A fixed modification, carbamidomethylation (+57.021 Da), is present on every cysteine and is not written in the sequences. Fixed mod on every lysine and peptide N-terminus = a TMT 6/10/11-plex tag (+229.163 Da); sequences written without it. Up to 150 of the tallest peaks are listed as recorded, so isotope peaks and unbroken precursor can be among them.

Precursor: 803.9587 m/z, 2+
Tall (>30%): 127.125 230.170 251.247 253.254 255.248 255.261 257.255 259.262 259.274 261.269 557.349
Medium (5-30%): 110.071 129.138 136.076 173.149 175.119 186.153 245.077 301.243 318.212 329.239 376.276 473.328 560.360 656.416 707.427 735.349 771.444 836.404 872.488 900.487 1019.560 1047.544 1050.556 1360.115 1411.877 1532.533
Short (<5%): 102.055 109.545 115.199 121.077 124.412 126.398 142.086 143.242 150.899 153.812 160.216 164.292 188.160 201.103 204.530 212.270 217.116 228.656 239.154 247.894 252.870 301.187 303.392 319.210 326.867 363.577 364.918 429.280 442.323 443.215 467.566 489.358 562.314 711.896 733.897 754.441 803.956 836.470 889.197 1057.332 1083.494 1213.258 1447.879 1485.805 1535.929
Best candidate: VLDVDEFSPK
Confidence: confident, 99%
Competing matches: none
Mods: only the fixed ones; Elemental formula: C68[13C]8H121N13[15N]2O22; Calculated mass: 1605.9020 Da; Precursor error: +0.5 ppm; Protein match: Cadherin domain-containing protein (MGAL_10B071364, A0A8B6GGN1); Protein's organism: Mytilus galloprovincialis; Residues the ladder does not order: none
Peaks accounted for: 102.055 -> imm E, 127.125 -> reporter ion, 129.138 -> reporter ion, 230.170 -> whole tag, 301.243 -> a1, 329.239 -> b1, 376.276 -> y1, 442.323 -> b2, 443.215 -> internal-LDVD, 473.328 -> y2, 557.349 -> b3, 560.360 -> y3, 656.416 -> b4, 707.427 -> y4, 771.444 -> b5, 803.956 -> parent++, 836.470 -> y5, 872.488 -> a6, 900.487 -> b6, 1050.556 -> y7

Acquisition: The sample was sourced from Mytilus galloprovincialis. Sample details: material: oocytes; multiplexed conditions: seawater control, DMSO 1.5 M, ethylene glycol 1.5 M, each cryoprotectant with flash freezing or monitored slow freezing; fraction: 4. The sample was digested using trypsin. Tandem mass spectra were obtained on LTQ Orbitrap Elite.